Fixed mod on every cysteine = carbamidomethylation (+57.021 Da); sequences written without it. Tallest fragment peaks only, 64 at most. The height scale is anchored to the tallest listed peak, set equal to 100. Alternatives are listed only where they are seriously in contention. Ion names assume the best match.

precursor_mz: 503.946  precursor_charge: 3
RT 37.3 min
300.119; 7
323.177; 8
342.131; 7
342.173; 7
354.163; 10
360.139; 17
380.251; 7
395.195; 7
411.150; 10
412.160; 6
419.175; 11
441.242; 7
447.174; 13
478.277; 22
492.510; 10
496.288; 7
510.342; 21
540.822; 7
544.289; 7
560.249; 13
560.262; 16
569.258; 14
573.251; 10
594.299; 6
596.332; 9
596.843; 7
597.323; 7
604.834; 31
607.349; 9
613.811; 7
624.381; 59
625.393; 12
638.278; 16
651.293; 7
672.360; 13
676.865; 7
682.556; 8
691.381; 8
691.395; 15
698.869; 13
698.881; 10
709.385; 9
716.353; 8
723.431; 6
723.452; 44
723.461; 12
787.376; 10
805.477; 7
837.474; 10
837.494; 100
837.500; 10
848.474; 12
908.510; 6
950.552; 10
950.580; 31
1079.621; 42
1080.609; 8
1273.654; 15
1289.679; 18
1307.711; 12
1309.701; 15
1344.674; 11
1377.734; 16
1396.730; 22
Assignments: 342.13 internal TEE-H2O | 360.14 internal TEE | 441.24 internal INVN | 447.17 internal STEE | 478.28 internal NILH | 510.34 y4+ | 560.26 b5+ | 596.33 y10-NH3++ | 604.83 y10++ | 607.35 y5-NH3+ | 624.38 y5+ | 698.88 y12++ | 723.45 y6+ | 787.38 b7+ | 837.49 y7+ | 950.58 y8+ | 1079.62 y9+ | 1309.70 y11+ | 1396.73 y12+
Best hit: LSTEEINVNILHK
Certainty: 0.99
Modifications: none; Elemental formula: C66H112N18O22; Share of listed intensity explained: 52%; Bond coverage: 9 of 12; Protein match: Translation initiation factor IF-2 (infB, A0A3M7TCL1); Species: Chryseobacterium nematophagum; Neutral mass: 1508.816 Da; Residues the ladder does not order: I10-K13

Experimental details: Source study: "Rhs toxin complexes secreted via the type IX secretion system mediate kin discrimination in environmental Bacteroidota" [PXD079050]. This sample is of Chryseobacterium nematophagum origin. Overnight culture supernatants were filtered and proteins precipitated with TCA, then digested with trypsin by FASP. Peptides were run by nanoLC on a C18 Aurora column coupled to a timsTOF HT in DDA-PASEF mode. Sample details: material: culture supernatant (secreted proteins); genotype: wild type; time: overnight culture; extract: TCA precipitation. The proteins had been digested by trypsin. The instrument used was timsTOF HT.